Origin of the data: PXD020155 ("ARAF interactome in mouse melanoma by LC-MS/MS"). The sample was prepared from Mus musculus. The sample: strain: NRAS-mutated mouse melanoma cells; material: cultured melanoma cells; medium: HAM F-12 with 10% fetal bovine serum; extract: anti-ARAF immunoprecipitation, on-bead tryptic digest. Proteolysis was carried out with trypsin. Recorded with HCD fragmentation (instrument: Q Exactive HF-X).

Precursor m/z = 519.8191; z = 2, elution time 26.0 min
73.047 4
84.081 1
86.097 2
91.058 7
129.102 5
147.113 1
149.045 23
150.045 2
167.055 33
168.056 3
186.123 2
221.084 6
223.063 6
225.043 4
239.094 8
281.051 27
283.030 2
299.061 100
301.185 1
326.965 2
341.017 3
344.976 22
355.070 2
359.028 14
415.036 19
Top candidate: GKGPILATPGK
Confidence: 30%
Measured neutral mass: 1037.624 Da
Peak identities:
73.047 4 n/a
84.081 1 imm K-NH3
86.097 2 imm L/I
91.058 7 n/a
129.102 5 y1-H2O
147.113 1 y1
149.045 23 n/a
150.045 2 n/a
167.055 33 n/a
168.056 3 n/a
186.123 2 b2
221.084 6 n/a
223.063 6 n/a
225.043 4 n/a
239.094 8 n/a
281.051 27 n/a
283.030 2 n/a
299.061 100 n/a
301.185 1 y3
326.965 2 n/a
341.017 3 n/a
344.976 22 n/a
355.070 2 n/a
359.028 14 n/a
415.036 19 n/a